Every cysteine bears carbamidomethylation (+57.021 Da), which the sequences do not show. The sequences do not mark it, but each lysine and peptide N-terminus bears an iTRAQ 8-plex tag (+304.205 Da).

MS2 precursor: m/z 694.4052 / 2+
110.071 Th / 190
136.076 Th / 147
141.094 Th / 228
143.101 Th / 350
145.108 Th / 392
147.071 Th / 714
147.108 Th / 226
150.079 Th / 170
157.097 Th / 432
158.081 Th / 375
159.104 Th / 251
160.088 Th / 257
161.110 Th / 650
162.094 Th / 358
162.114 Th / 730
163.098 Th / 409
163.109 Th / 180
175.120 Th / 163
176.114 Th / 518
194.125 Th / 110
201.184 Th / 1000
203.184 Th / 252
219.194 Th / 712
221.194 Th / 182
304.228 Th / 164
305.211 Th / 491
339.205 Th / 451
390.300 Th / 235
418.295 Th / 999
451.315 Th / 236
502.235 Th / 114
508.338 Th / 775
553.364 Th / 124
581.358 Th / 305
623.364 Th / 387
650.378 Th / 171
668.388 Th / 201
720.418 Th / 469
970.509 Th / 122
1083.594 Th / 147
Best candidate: IYSPDGK (0.99)
Molecular formula: C49[13C]14H102N14[15N]2O18
Error: -0.7 ppm
Share of listed intensity explained: 32%
Bonds covered: 6 of 6
From protein: Iron starvation induced protein (ISIP1, B7GA90)
Organism: Phaeodactylum tricornutum
Labelled peaks: [(136.076, "imm(Y)"), (305.211, "cleaved tag"), (390.300, "a1"), (418.295, "b1"), (451.315, "y1"), (508.338, "y2"), (553.364, "a2"), (581.358, "b2"), (623.364, "y3"), (650.378, "b3-H2O"), (668.388, "b3"), (720.418, "y4"), (970.509, "y6")]

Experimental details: The sample derives from Phaeodactylum tricornutum. Conditions of this sample: material: cells. Enzymatic digestion was performed using trypsin. What were the spectra measured on? LTQ Orbitrap Velos.